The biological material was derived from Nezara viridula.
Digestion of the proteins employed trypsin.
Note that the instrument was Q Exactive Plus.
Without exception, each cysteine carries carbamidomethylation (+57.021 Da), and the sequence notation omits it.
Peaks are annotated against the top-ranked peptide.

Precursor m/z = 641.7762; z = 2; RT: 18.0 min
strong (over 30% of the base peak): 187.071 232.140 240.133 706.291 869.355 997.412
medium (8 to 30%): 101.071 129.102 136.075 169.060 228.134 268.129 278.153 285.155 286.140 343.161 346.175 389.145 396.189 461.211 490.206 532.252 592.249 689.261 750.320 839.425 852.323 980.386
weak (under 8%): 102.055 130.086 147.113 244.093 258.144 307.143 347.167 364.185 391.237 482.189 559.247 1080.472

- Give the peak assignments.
  101.071 is immonium Q, 102.055 is a1, 136.075 is immonium Y, 169.060 is b2-18, 187.071 is b2, 228.134 is int VQ, 232.140 is y2, 258.144 is a3, 268.129 is b3-18, 285.155 is int GVQ, 286.140 is b3, 347.167 is y3, 396.189 is b4-18, 461.211 is y4, 490.206 is y8-18^2, 559.247 is b5-18, 592.249 is y5, 689.261 is y6-17, 706.291 is y6, 852.323 is y7-17, 869.355 is y7, 980.386 is y8-17, 997.412 is y8

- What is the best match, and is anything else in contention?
  EGVQYNMNDGR
Confidence in the match: confident

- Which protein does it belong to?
  Protein lingerer (NEZAVI_LOCUS3533, A0A9P0E8F6), residues 771 to 781.

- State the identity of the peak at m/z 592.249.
  The peak at m/z 592.249 is y5: the last 5 residues (MNDGR), charge 1+.